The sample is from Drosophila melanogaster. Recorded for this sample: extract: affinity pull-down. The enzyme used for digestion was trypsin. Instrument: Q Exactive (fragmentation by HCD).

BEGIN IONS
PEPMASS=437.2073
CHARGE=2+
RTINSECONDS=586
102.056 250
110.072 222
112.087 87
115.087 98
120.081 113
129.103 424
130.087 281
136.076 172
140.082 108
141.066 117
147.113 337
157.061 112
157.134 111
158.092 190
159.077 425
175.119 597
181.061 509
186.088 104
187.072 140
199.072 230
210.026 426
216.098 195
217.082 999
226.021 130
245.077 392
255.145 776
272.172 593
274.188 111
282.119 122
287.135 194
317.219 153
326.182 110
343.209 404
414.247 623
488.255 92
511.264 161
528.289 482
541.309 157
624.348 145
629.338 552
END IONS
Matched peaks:
m/z 175.12: y1
m/z 272.17: y2
m/z 343.21: y3
m/z 414.25: y4
m/z 528.29: y5
m/z 629.34: y6
m/z 245.08: b2
m/z 158.09: y1-NH3
m/z 255.15: y2-NH3
m/z 326.18: y3-NH3
m/z 511.26: y5-NH3
m/z 217.08: a2
m/z 186.09: internal-NA
m/z 216.10: internal-TN
m/z 287.14: internal-TNA
m/z 102.06: immonium E
m/z 112.09: immonium R-NH3
Peptide: DETNAAPR - firm
Modified residues: none
Elemental formula: C34H56N12O15
Theoretical neutral mass: 872.3988 Da
Mass error: +1.4 ppm
Explained intensity: 59%
Cleavages seen: 6 of 7
Residues whose order the peaks leave open: D1-E2